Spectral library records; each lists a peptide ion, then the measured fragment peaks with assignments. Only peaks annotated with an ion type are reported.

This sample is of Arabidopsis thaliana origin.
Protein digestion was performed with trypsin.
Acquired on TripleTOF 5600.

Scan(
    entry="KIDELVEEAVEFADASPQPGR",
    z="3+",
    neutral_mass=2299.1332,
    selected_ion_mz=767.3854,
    peak_list={
    120.080: (0.18, "immonium F"),
    175.121: (0.14, "y1"),
    226.117: (0.08, "int PQ"),
    312.167: (0.12, "y3-NH3"),
    329.196: (0.58, "y3"),
    457.252: (0.10, "y4"),
    514.271: (0.12, "b9++"),
    554.304: (1.00, "y5"),
    599.339: (0.08, "b5"),
    628.335: (0.08, "b11++"),
    641.334: (0.63, "y6"),
    694.372: (0.11, "y7-H2O"),
    698.406: (0.25, "b6"),
    712.377: (0.52, "y7"),
    761.372: (0.08, "p-H2O+++"),
    809.395: (0.14, "y8-H2O"),
    827.398: (0.73, "y8"),
    873.930: (0.14, "b16++"),
    898.451: (0.37, "y9"),
    956.490: (0.33, "b8"),
    986.487: (0.12, "b18++"),
    1027.533: (0.51, "b9"),
    1045.504: (0.44, "y10"),
    1098.610: (0.08, "a10"),
    1126.604: (0.31, "b10"),
    1174.563: (0.30, "y11"),
    1255.646: (0.67, "b11"),
    1659.831: (0.09, "b15"),
    1746.832: (0.16, "b16")
}
)
Match probability: 0.99

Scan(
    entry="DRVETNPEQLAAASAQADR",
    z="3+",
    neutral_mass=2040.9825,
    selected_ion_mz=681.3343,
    peak_list={
    175.119: (0.17, "y1"),
    227.103: (0.13, "int PE"),
    361.181: (0.08, "y3"),
    489.236: (0.21, "y4"),
    500.244: (0.16, "b4"),
    526.735: (0.13, "b9-NH3++"),
    535.247: (0.21, "b9++"),
    560.278: (0.29, "y5"),
    601.290: (0.17, "b5"),
    647.312: (0.51, "y6"),
    715.339: (1.00, "b6"),
    718.348: (0.42, "y7"),
    789.387: (0.93, "y8"),
    860.420: (0.72, "y9"),
    941.440: (0.23, "b8"),
    973.502: (0.21, "y10"),
    1069.491: (0.42, "b9"),
    1084.526: (0.17, "y11-NH3"),
    1101.550: (0.38, "y11"),
    1182.563: (0.17, "b10")
}
)
Match probability: 0.99

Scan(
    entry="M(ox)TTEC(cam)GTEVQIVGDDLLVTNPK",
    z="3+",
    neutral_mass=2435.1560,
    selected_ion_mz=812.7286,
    peak_list={
    244.165: (0.10, "y2"),
    341.185: (0.07, "y3-NH3"),
    358.210: (0.50, "y3"),
    459.259: (0.18, "y4"),
    558.321: (0.25, "y5"),
    671.419: (0.20, "y6"),
    678.227: (0.07, "b6-H2O"),
    926.333: (0.40, "b8"),
    1014.539: (0.26, "y9"),
    1025.372: (0.07, "b9"),
    1071.556: (1.00, "y10"),
    1153.437: (0.27, "b10"),
    1170.637: (0.29, "y11"),
    1266.527: (0.12, "b11"),
    1283.714: (0.14, "y12"),
    1365.607: (0.08, "b12")
}
)
Match probability: 0.99